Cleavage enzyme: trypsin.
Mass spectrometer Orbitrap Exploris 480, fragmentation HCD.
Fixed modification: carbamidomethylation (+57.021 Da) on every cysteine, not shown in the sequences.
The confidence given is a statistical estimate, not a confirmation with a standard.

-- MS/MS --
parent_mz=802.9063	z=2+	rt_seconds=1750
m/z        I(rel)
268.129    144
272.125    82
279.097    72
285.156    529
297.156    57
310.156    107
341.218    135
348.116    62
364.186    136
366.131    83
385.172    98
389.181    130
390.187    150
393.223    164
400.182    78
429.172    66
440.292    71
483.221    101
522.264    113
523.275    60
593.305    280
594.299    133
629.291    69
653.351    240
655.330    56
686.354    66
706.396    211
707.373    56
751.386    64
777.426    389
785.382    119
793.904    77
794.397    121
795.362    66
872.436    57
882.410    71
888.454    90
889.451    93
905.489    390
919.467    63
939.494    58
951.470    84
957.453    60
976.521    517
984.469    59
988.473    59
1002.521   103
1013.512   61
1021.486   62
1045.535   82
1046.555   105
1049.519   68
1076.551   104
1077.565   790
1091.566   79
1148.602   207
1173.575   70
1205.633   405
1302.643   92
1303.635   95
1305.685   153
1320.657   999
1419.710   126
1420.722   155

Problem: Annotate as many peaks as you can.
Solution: b3-NH3+ = 268.129, int VDG = 272.125, b3+ = 285.156, y3+ = 393.223, b4+ = 400.182, y4+ = 522.264, y5+ = 593.305, b7+ = 629.291, y6+ = 706.396, y7+ = 777.426, precursor-H2O++ = 793.904, precursor-NH3++ = 794.397, b10-NH3+ = 882.410, y8-NH3+ = 888.454, y8-NH3+ isotope = 889.451, y8+ = 905.489, y9+ = 976.521, y10+ = 1077.565, y11+ = 1148.602, y12+ = 1205.633, y13-H2O+ = 1302.643, y13-NH3+ = 1303.635, y13+ = 1320.657, y14+ = 1419.710, y14+ isotope = 1420.722

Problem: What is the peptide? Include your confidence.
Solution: NAVDGATAQALAEAFR
Estimated confidence: 99%

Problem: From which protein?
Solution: Enoyl-CoA hydratase (BHS09_09690, A0AAE6KRG7), residues 23 to 38.